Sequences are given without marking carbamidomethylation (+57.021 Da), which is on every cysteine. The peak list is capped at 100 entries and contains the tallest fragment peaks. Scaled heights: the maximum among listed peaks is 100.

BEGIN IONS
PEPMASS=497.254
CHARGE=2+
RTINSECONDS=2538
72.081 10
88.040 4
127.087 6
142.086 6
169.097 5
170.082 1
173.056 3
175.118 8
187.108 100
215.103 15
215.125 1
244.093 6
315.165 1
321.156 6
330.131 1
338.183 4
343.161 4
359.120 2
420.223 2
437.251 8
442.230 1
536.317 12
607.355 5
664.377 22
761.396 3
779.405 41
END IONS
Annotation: y1 = 175.118; y2 = 338.183; y3 = 437.251; y4 = 536.317; y5 = 607.355; y6 = 664.377; y7 = 779.405; b2 = 215.103; b3 = 330.131; y2-NH3 = 321.156; y3-NH3 = 420.223; y7-H2O = 761.396; a1 = 88.040; a2 = 187.108; internal DG = 173.056; internal DGA = 244.093; internal VDGA = 343.161; imm. V = 72.081
Assignment: DVDGAVVYR
Conf.: 0.99
Chemical formula: C43H68N12O15
Intensity explained: 91%
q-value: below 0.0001

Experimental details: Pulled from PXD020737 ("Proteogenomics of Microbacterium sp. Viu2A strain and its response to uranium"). Derived from Microbacterium sp. Recorded for this sample: strain: Viu2A. The digesting enzyme was trypsin. MS used: Q Exactive HF.